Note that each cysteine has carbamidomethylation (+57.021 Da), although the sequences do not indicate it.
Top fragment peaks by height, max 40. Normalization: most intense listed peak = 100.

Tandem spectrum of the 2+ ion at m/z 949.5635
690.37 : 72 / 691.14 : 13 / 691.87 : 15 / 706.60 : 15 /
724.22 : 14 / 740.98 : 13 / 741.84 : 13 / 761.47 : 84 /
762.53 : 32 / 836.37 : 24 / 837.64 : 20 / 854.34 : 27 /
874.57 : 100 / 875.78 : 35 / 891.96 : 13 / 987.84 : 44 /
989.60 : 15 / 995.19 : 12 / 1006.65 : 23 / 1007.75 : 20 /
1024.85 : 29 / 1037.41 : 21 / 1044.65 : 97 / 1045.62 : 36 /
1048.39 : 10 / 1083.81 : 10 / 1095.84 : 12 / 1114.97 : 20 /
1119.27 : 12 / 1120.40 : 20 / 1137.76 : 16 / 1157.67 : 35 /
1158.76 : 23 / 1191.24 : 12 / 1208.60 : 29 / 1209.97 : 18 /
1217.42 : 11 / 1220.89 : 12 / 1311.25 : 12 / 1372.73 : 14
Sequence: IGLNETLLGIIAPFWLK - fairly high
Modified residues: none
Molecular formula: C93H148N20O22
Theoretical neutral mass: 1897.1077 Da
Precursor error: +2.5 ppm
Cleavages seen: 6 of 16
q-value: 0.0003
Residues the ladder does not order: I1-L7, P13-K17
Peak labels: y5 = 690.37 | y6 = 761.47 | y6 13C = 762.53 | b8-18 = 836.37 | b8-17 = 837.64 | b8 = 854.34 | y7 = 874.57 | y8 = 987.84 | b10-18 = 1006.65 | y9 = 1044.65 | y9 13C = 1045.62 | b11 = 1137.76 | y10 = 1157.67 | y10 13C = 1158.76 | b12 = 1208.60

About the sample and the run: The sample was sourced from Bos taurus. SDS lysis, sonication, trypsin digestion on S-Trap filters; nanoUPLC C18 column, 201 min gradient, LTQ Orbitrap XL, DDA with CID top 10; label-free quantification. Sample conditions: material: brain cortex; health: healthy; treatment: adult (7-12 years). The proteins had been digested by trypsin. The peptide ions were fragmented by CID. MS2 resolution: low (0.5 m/z tolerance).